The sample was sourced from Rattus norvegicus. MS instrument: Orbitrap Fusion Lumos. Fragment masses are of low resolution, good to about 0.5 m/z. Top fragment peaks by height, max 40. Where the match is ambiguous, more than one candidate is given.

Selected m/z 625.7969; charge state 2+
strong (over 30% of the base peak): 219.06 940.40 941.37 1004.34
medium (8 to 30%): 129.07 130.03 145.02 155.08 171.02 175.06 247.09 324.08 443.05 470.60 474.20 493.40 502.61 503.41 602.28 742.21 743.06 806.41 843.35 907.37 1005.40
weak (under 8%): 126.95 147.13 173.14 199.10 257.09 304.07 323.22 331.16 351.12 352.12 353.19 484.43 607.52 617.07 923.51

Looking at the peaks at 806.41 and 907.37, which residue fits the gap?
The gap is 100.96, which matches threonine (T), residue mass 101.05.

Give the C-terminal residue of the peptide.
Arginine (R).

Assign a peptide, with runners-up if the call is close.
M(ox)VPTGM(ox)GAGLER
Match probability: 99%

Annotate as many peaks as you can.
y1	175.06
a2	219.06
b2	247.09
y2	304.07
y4	474.20
y10++	502.61
y6	602.28
y8	806.41
y9	907.37
y10	1004.34
y10 isotope	1005.40